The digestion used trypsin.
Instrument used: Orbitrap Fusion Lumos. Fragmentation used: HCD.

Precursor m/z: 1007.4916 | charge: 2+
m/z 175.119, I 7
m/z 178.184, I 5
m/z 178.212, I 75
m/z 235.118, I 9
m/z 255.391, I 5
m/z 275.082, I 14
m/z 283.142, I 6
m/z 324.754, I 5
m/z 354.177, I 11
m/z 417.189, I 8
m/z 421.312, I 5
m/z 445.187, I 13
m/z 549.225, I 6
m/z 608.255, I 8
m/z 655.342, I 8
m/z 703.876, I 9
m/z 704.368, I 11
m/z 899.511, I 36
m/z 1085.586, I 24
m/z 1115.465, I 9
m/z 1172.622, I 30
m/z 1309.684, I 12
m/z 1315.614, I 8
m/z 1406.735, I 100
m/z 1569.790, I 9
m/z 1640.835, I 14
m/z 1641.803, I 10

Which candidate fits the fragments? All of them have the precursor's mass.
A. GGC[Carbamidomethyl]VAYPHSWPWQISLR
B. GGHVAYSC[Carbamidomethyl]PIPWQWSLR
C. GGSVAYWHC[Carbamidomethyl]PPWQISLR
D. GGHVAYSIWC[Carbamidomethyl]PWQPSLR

Answer: A

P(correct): 99%
Fragment ions:
- y1, 175.119
- internal-PH, 235.118
- b3, 275.082
- a5, 417.189
- b5, 445.187
- b6, 608.255
- y10 2+, 655.342
- y11 2+, 703.876
- y7, 899.511
- y8, 1085.586
- b10, 1115.465
- y9, 1172.622
- y10, 1309.684
- y11, 1406.735
- y12, 1569.790
- y13, 1640.835